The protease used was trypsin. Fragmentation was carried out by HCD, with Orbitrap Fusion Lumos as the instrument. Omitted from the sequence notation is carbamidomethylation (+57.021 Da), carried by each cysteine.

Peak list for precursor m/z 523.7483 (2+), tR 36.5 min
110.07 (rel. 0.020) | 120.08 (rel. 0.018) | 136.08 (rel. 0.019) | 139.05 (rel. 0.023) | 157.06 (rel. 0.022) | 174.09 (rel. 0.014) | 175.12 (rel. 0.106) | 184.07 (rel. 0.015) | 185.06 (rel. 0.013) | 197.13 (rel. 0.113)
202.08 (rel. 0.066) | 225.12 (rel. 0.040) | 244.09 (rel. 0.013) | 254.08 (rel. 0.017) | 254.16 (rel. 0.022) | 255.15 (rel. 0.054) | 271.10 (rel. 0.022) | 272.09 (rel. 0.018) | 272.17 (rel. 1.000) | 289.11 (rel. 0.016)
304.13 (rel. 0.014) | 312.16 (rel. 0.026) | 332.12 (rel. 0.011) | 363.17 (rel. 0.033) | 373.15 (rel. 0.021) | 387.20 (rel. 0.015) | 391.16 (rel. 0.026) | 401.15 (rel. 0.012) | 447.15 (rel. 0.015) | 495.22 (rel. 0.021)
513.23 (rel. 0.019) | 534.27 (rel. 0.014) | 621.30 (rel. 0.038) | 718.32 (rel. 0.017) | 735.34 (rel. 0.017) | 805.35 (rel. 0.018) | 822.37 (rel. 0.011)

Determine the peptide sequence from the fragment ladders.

Precursor: m/z 523.7483; charge: 2+; neutral mass: 1045.482 Da.

Starting from water plus a proton (19.018), the y series reads from the C-terminus:
y1 175.12: +156.10 = R
y2 272.17: +97.05 = P
y3 387.20: +115.03 = D
y4 534.27: +147.07 = F
y5 621.30: +87.03 = S
y6 735.34: +114.04 = N
y7 822.37: +87.03 = S
Gap from the last y ion to MH+: 224.12 = a gap, left open

We read the b series from the N-terminus, starting from a proton (1.007):
b 225.12: +224.11 = a gap, left open
b 312.16: +87.04 = S
b 513.23: +201.07 = a gap, perhaps N + S

Result: <224.11>SNSFDPR, incomplete where a mass is shown.

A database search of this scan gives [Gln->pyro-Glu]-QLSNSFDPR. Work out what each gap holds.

The gap of 224.11 is [Gln->pyro-Glu]-QL, calculated 224.116.
The peptide's calculated mass is 1045.483 Da.

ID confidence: almost certain, 99%
Matched peaks:
  120.08 F immonium
  174.09 internal-SN-CO
  175.12 y_1
  184.07 internal-SN-H2O
  197.13 a_2
  202.08 internal-SN
  225.12 b_2
  254.16 y_2-H2O
  255.15 y_2-NH3
  271.10 internal-SNS-H2O
  272.17 y_2
  289.11 internal-SNS
  312.16 b_3
  387.20 y_3
  495.22 b_5-H2O
  513.23 b_5
  534.27 y_4
  621.30 y_5
  718.32 y_6-NH3
  735.34 y_6
  805.35 y_7-NH3
  822.37 y_7